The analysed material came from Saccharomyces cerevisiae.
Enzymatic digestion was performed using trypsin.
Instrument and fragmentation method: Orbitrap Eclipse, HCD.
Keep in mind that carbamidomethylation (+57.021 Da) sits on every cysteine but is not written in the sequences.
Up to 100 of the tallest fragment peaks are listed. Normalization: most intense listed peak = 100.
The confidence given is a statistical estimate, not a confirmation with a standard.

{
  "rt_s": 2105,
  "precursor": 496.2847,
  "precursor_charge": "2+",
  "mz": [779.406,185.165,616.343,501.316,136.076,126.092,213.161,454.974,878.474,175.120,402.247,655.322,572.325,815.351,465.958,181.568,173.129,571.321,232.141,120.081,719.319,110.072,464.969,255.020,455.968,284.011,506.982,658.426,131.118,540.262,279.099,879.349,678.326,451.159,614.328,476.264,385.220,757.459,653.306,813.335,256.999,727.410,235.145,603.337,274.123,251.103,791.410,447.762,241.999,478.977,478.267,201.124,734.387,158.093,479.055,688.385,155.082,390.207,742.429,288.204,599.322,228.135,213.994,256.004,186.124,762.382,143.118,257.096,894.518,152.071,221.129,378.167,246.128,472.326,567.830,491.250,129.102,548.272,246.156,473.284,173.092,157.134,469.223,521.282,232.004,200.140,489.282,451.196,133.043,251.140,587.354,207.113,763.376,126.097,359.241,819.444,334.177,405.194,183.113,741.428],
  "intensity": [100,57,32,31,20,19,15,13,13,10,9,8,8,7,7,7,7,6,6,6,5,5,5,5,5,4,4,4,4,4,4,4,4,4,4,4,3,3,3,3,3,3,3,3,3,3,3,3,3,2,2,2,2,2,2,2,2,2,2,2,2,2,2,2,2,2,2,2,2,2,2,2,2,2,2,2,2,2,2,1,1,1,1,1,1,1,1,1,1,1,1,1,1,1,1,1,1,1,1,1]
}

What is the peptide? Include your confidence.
- LVYDVK[Acetyl]GR: 99%

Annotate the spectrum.
126.092 (imm. K(ac)-17) | 136.076 (imm. Y) | 143.118 (imm. K(ac)) | 158.093 (y1-17) | 175.120 (y1) | 185.165 (a2) | 200.140 (internal-K[Acetyl]G-28) | 213.161 (b2) | 228.135 (internal-K[Acetyl]G) | 232.141 (y2) | 251.103 (internal-YD-28) | 279.099 (internal-YD) | 378.167 (internal-VYD) | 385.220 (y3-17) | 390.207 (y6^2) | 402.247 (y3) | 491.250 (b4) | 501.316 (y4) | 548.272 (internal-YDVK[Acetyl]) | 599.322 (y5-17) | 616.343 (y5) | 762.382 (y6-17) | 779.406 (y6) | 878.474 (y7)